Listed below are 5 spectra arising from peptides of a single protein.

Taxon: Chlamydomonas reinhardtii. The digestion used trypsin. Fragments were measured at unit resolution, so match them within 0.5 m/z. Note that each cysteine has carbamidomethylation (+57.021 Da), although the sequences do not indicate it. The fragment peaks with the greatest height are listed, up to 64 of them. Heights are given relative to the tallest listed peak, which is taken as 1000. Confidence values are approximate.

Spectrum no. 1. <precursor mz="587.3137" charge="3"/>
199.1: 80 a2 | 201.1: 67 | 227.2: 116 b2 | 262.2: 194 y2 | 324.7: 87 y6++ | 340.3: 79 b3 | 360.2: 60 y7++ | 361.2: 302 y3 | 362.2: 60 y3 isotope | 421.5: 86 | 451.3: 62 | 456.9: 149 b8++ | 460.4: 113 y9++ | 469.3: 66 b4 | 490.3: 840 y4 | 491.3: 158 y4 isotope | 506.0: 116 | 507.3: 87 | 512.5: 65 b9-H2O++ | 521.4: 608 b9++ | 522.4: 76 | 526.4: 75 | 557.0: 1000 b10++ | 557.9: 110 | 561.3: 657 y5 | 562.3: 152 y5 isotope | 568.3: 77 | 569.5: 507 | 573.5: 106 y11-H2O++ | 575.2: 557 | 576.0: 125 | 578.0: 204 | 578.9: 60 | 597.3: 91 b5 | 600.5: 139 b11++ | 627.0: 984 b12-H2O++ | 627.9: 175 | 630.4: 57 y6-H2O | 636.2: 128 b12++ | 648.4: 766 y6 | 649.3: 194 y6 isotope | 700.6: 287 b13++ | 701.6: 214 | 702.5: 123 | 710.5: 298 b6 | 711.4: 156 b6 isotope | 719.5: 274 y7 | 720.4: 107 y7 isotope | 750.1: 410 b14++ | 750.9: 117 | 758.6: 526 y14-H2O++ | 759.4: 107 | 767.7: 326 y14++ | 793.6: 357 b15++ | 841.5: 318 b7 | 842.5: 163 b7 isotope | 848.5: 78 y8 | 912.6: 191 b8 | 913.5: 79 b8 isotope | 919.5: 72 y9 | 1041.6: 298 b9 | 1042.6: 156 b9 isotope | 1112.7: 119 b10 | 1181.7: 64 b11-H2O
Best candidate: LLIEQLMAEASAEVSR (prob. 99%)

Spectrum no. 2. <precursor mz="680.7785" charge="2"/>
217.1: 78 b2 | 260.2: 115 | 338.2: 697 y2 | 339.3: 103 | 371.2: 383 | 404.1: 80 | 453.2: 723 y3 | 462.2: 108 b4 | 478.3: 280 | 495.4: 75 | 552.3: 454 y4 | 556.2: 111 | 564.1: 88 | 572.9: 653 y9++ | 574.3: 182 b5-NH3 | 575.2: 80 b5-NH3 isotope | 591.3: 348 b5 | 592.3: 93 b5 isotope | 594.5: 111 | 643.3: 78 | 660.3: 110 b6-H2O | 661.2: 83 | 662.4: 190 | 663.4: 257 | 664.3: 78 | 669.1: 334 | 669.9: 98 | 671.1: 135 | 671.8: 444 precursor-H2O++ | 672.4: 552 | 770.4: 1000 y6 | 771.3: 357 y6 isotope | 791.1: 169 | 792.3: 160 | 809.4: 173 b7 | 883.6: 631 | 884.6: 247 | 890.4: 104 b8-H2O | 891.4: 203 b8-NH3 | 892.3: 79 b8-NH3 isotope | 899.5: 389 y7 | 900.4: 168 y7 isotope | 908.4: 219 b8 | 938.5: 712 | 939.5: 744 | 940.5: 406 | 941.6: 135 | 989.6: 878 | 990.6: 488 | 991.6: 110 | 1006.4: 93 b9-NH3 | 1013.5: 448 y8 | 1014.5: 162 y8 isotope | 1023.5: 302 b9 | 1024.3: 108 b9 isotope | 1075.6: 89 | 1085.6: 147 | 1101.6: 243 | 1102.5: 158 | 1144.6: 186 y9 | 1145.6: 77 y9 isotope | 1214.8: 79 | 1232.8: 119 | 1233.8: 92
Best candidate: TDMNESMVDYR (prob. 99%)

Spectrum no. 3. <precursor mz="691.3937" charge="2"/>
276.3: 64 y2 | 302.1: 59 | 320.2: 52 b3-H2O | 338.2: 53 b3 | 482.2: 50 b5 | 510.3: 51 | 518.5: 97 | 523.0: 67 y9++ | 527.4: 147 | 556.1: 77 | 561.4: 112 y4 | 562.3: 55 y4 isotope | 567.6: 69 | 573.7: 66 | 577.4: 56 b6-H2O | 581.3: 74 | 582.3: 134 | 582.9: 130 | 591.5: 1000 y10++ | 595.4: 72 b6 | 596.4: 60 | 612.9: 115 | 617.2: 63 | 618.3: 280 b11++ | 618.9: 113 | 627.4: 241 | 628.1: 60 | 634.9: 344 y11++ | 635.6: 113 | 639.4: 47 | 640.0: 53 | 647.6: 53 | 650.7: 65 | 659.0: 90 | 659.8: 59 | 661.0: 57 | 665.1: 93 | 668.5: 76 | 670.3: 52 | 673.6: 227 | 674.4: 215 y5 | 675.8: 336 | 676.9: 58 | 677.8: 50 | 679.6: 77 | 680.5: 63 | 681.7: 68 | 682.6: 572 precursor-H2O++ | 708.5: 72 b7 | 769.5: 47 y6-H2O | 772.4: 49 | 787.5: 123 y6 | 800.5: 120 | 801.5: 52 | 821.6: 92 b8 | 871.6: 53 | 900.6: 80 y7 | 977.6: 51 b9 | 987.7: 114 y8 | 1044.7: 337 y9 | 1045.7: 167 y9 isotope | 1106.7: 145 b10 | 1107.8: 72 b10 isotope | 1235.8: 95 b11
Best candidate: ISHGSLILREEK (prob. 99%)

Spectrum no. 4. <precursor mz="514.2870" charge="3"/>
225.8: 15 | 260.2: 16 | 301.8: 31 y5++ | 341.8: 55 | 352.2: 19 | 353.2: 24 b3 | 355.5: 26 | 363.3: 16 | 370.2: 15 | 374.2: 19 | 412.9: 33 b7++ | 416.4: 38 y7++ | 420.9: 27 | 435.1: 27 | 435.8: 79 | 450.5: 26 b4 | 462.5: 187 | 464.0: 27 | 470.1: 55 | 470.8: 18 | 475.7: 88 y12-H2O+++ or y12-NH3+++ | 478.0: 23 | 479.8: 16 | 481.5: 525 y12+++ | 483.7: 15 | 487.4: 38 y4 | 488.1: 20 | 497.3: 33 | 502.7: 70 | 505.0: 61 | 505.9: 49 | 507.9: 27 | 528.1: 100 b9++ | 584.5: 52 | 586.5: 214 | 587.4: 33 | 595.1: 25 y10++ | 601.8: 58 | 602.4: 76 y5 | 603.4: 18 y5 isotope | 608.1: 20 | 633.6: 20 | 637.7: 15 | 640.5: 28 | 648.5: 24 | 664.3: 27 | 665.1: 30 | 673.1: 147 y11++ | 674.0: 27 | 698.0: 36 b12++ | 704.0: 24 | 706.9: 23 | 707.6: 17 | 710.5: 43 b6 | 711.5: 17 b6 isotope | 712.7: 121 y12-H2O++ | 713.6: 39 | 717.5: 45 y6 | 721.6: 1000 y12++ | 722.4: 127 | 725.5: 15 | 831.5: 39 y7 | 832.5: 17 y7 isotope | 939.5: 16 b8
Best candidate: VPRPPYNDDLVKK (prob. 99%)

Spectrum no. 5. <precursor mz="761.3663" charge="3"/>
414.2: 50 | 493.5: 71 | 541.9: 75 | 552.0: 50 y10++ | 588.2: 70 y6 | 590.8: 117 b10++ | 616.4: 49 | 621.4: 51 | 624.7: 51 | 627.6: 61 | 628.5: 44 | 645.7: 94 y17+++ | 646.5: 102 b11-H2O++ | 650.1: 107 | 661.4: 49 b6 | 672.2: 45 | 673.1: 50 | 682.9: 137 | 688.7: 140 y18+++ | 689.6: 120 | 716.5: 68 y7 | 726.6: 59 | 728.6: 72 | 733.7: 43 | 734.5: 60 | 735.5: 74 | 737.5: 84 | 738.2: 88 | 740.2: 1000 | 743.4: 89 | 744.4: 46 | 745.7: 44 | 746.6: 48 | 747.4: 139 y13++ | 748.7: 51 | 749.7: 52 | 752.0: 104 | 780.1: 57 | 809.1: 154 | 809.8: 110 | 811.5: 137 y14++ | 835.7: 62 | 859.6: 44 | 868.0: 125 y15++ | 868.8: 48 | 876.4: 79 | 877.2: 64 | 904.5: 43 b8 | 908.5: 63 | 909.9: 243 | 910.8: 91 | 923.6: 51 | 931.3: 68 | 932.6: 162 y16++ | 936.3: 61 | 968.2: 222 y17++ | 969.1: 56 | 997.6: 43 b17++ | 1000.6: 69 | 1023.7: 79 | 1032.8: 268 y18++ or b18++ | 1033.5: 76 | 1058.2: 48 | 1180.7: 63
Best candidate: AFEAELKDM(+15.99)EEEQKEAVAAK (prob. 99%)

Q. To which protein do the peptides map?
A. Proton pump-interactor 1 (CHLRE_03g194350v5, A0A2K3DYI3).

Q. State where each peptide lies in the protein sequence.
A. VPRPPYNDDLVKK (70-82), ISHGSLILREEK (179-190), AFEAELKDMEEEQKEAVAAK (260-279), TDMNESMVDYR (291-301), LLIEQLMAEASAEVSR (407-422).

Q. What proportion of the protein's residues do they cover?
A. Of the 652 residues in the protein, the peptides cover 72, or 11%.